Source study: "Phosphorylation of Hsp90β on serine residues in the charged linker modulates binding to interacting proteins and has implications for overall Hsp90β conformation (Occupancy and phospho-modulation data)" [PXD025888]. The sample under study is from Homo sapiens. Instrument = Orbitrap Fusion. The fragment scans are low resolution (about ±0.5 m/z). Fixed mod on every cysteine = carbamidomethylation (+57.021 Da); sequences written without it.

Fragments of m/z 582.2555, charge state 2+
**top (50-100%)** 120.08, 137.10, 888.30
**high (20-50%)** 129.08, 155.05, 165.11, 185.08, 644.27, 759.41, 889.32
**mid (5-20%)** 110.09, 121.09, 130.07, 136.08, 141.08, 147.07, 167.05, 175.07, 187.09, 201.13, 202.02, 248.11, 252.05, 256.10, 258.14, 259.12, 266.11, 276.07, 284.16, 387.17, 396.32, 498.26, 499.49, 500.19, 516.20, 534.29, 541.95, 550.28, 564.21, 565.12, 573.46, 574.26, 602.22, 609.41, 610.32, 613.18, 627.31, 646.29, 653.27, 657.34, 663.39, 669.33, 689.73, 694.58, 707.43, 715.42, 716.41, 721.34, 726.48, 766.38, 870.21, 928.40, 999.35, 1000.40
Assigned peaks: y1 +R(+10) at 185.08; y2 +A at 256.10; y4 +EM at 516.20; y5 +Q at 644.27; y6 +D at 759.41; y7 +E at 888.30; b2 +FQ at 276.07; y1-18 at 167.05; y8-17 at 999.35; b2-18 at 258.14; a2 at 248.11; b2-17 or y4^2+ at 259.12; y3 or b3-18 at 387.17; precursor-18^2+ at 573.46; y7 13C at 889.32; y8-17 13C at 1000.40
Putative peptide: FQEDQEMAR(+10)
Chance of being right: 99%
Modified residues: a heavy SILAC label on R9 | Chemical formula: C41[13C]6H72N10[15N]4O18S | Calculated monoisotopic mass: 1162.4952 Da | Precursor mass error: +1.0 ppm | Matched intensity: 31% | Bond coverage: 6 of 8 | Residues whose order the peaks leave open: F1-Q2, E6-M7